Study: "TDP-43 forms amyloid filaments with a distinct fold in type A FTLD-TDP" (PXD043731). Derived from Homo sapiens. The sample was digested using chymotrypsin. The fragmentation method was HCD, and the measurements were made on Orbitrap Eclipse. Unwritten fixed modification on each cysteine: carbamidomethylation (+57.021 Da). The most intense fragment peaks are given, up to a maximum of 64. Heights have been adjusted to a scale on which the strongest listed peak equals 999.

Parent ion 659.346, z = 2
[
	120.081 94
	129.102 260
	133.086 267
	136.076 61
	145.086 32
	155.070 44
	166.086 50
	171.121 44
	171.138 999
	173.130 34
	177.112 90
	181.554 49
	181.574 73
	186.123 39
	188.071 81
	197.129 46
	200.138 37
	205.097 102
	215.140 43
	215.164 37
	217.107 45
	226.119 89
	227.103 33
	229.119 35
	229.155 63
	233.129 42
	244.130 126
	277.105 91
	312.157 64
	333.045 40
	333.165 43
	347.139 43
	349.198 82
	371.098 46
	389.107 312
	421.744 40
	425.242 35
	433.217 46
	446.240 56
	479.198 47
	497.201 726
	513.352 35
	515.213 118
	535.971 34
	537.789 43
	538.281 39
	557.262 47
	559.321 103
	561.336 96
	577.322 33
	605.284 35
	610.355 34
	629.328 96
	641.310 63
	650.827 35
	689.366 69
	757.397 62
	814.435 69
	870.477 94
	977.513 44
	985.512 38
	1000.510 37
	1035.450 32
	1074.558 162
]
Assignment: KDPYGKPVDIW
Probability: 50%
Alternatives: KDPYGKPVDLW - 50%
Precursor neutral mass: 1316.677 Da
Fragment ions (top candidate):
imm(Y)	136.076
y1	205.097
b2-H2O	226.119
b2-NH3	227.103
b2	244.130
y9(2+)	537.789
y5	629.328
precursor-NH3(2+)	650.827
b6	689.366
y7	814.435
y8	977.513
b9	1000.510
y9	1074.558